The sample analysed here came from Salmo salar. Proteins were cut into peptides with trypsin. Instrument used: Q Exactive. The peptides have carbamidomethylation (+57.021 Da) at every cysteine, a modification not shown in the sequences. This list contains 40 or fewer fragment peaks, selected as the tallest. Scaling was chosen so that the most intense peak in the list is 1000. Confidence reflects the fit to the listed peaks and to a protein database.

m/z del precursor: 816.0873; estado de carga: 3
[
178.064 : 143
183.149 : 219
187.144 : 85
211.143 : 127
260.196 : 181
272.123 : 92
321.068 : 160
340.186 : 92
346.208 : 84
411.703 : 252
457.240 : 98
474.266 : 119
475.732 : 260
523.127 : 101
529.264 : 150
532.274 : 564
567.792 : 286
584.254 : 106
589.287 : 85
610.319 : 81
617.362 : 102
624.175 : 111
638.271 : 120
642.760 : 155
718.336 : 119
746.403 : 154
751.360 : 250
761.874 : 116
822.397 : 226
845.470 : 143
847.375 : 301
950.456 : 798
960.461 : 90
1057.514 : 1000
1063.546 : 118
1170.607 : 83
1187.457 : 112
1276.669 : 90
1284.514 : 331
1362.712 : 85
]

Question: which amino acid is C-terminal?
K (lysine).

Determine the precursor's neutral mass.
The value is 2445.240 Da, the product of (m/z − 1.00728) and 3.

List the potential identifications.
DPQPAELAQLAAALPIEEDQQAK
ID confidence: firm
Alternatives: none close

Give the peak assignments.
1057.514 [y9] | 950.456 [b9] | 847.375 [y7] | 751.360 [b7] | 822.397 [b8] | 183.149 [int LP-CO] | 529.264 [y9++] | 211.143 [int LP] | 638.271 [b6] | 474.266 [y4] | 718.336 [y6] | 1063.546 [b10] | 584.254 [int PIEED] | 457.240 [y4-NH3] | 340.186 [int PIE] | 960.461 [y8] | 589.287 [y5] | 346.208 [y3] | 1170.607 [y10] | 610.319 [int PAELAQ]

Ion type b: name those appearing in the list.
b6, b7, b8, b9 and b10.

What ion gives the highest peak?
The ion observed at m/z 1057.514 is y9. It represents the last 9 residues (PIEEDQQAK), charge 1+.